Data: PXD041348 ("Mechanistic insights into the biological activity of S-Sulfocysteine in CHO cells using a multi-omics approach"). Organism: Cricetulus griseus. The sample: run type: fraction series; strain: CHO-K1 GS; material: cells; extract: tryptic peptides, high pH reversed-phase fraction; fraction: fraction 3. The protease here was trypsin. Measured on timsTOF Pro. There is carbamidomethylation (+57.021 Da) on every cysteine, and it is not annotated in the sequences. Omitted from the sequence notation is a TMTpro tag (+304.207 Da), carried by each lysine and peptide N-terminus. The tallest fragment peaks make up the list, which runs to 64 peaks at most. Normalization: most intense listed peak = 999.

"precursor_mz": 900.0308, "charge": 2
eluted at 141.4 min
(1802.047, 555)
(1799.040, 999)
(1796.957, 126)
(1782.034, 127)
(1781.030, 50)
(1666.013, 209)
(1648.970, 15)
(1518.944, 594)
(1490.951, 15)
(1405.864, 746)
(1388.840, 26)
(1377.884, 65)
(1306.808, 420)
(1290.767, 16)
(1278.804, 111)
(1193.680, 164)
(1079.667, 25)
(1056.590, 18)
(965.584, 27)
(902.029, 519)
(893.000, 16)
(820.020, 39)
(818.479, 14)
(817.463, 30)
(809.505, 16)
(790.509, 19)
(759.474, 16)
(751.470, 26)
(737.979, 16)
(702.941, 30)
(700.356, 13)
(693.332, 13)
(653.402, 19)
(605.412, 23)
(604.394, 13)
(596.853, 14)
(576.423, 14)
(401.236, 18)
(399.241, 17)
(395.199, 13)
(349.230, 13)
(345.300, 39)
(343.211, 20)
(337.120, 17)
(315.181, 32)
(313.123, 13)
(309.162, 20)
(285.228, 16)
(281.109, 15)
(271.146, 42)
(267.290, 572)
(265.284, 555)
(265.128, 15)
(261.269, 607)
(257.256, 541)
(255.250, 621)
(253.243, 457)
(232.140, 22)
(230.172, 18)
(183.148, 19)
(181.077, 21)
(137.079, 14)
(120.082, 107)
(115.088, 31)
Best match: DKLNNLVLFD
Confidence in the match: probable, 95%
Other possibilities: none in contention
Formula: C70[13C]14H137N15[15N]4O23
Calculated mass: 1798.0486 Da
Precursor mass error: -0.9 ppm
Bond coverage: 4 of 9
Cleavage: one end was not made by the enzyme
Annotation:
(1802.047, 555) "none"
(1799.040, 999) "precursor"
(1796.957, 126) "none"
(1782.034, 127) "none"
(1781.030, 50) "none"
(1666.013, 209) "b9"
(1648.970, 15) "none"
(1518.944, 594) "b8"
(1490.951, 15) "a8"
(1405.864, 746) "b7"
(1388.840, 26) "b7-NH3"
(1377.884, 65) "none"
(1306.808, 420) "none"
(1290.767, 16) "none"
(1278.804, 111) "none"
(1193.680, 164) "none"
(1079.667, 25) "b4"
(1056.590, 18) "none"
(965.584, 27) "none"
(902.029, 519) "none"
(893.000, 16) "none"
(820.020, 39) "none"
(818.479, 14) "none"
(817.463, 30) "none"
(809.505, 16) "none"
(790.509, 19) "none"
(759.474, 16) "none"
(751.470, 26) "b8-NH3++"
(737.979, 16) "none"
(702.941, 30) "none"
(700.356, 13) "none"
(693.332, 13) "none"
(653.402, 19) "none"
(605.412, 23) "none"
(604.394, 13) "none"
(596.853, 14) "none"
(576.423, 14) "none"
(401.236, 18) "none"
(399.241, 17) "none"
(395.199, 13) "none"
(349.230, 13) "none"
(345.300, 39) "none"
(343.211, 20) "none"
(337.120, 17) "none"
(315.181, 32) "none"
(313.123, 13) "none"
(309.162, 20) "none"
(285.228, 16) "none"
(281.109, 15) "y2"
(271.146, 42) "none"
(267.290, 572) "none"
(265.284, 555) "none"
(265.128, 15) "none"
(261.269, 607) "none"
(257.256, 541) "none"
(255.250, 621) "none"
(253.243, 457) "none"
(232.140, 22) "none"
(230.172, 18) "none"
(183.148, 19) "none"
(181.077, 21) "none"
(137.079, 14) "none"
(120.082, 107) "Imm-F"
(115.088, 31) "none"